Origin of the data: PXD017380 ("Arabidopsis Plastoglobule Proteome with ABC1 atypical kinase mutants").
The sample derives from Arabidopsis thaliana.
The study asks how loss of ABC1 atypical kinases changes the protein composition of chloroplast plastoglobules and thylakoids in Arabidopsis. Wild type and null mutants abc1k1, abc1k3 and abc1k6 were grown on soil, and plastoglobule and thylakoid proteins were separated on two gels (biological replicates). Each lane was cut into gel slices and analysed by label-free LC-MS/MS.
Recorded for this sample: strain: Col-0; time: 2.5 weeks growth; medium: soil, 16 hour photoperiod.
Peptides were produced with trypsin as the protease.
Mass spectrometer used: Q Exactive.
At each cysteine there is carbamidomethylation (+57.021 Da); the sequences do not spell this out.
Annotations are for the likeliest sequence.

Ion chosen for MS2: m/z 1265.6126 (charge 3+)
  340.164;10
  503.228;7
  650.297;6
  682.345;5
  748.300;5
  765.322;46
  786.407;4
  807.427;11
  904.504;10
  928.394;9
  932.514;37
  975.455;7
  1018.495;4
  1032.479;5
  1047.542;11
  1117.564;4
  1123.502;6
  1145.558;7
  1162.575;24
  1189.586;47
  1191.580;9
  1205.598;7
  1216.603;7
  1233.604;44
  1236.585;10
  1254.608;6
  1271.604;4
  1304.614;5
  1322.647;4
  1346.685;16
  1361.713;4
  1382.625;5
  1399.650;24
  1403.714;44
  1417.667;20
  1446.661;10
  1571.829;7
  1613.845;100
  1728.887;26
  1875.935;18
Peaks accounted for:
340.164	int(PGGQ)
503.228	int(PGGQY)
650.297	int(PGGQYF)
807.427	y15++
932.514	y8
1047.542	y9
1123.502	b12-H2O
1162.575	y10
1189.586	y22++
1233.604	y11
1236.585	b13-H2O
1254.608	b13
1346.685	y12
1399.650	b14-H2O
1403.714	y13
1417.667	b14
1613.845	y15
1728.887	y16
1875.935	y17
Rank 1: INGLDGVGEGNDLYPGGQYFDPLGLADDPVT[+27.9949]FAELK
Certainty: 35%
Other contenders: n/a
Precursor neutral mass: 3793.816 Da